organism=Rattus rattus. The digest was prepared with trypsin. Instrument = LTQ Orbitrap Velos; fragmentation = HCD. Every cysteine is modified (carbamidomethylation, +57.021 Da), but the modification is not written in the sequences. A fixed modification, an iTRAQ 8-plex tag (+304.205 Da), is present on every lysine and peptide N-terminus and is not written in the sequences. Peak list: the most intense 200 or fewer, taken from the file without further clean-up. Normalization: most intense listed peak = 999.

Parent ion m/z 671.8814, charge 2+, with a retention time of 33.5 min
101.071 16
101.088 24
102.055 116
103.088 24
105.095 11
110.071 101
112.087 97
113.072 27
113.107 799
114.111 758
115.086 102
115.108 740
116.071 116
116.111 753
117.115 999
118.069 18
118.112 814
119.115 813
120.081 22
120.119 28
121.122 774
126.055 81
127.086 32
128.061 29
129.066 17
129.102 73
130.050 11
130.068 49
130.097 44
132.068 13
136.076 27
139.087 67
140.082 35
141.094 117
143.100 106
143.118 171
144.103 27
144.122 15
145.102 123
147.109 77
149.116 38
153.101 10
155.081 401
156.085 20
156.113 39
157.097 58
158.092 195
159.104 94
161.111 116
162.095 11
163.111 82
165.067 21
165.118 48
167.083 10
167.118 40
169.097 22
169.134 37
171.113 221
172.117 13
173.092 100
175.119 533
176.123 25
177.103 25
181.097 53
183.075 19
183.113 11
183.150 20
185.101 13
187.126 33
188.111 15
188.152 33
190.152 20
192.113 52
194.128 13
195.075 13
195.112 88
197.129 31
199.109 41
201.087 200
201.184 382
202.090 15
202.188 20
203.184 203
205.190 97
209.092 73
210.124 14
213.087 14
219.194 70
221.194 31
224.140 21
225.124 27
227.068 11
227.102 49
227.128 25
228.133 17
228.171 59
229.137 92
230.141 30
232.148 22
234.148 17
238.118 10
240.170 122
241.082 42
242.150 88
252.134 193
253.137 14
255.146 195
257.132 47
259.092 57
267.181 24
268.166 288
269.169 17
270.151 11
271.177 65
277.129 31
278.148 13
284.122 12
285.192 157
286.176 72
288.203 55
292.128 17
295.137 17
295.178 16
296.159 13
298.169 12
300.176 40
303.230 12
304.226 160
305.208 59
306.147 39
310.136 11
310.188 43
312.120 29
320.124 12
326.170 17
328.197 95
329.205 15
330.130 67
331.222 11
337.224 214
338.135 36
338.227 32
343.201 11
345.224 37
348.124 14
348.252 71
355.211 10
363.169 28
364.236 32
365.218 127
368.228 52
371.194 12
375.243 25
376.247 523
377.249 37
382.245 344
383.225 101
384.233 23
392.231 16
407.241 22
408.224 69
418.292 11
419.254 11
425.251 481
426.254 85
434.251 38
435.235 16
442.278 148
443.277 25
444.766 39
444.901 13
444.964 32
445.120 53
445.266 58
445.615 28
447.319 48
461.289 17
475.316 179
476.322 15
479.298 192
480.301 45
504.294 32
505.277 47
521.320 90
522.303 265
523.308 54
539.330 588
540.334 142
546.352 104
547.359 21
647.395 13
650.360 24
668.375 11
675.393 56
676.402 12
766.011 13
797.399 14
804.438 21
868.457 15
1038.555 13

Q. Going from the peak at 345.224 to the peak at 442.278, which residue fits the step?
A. The peaks are 97.054 apart, matching proline (P) with residue mass 97.053.

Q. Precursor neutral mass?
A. 1341.748 Da = 2 × (m/z − 1.00728).

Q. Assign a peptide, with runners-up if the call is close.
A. AVAEEPPGLR
Match probability: 99%

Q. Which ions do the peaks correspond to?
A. 102.055 = E immonium, 112.087 = R-NH3 immonium, 113.107 = reporter ion, 114.111 = reporter ion, 115.108 = reporter ion, 116.111 = reporter ion, 117.115 = reporter ion, 118.112 = reporter ion, 119.115 = reporter ion, 120.119 = reporter ion, 121.122 = reporter ion, 158.092 = y1-NH3, 175.119 = y1, 176.123 = y1 M+1, 252.134 = internal PPG, 253.137 = internal PPG M+1, 268.166 = internal PGL, 269.169 = internal PGL M+1, 271.177 = y2-NH3, 288.203 = y2, 305.208 = whole tag, 312.120 = internal AEE-H2O, 328.197 = y3-NH3, 329.205 = y3-NH3 M+1, 330.130 = internal AEE, 345.224 = y3, 348.252 = a1, 365.218 = internal PPGL, 376.247 = b1, 377.249 = b1 M+1, 425.251 = y4-NH3, 426.254 = y4-NH3 M+1, 442.278 = y4, 443.277 = y4 M+1, 447.319 = a2, 475.316 = b2, 476.322 = b2 M+1, 522.303 = y5-NH3, 523.308 = y5-NH3 M+1, 539.330 = y5, 540.334 = y5 M+1, 546.352 = b3, 547.359 = b3 M+1, 647.395 = a4, 650.360 = y6-H2O, 668.375 = y6, 675.393 = b4, 676.402 = b4 M+1, 804.438 = b5, 868.457 = y8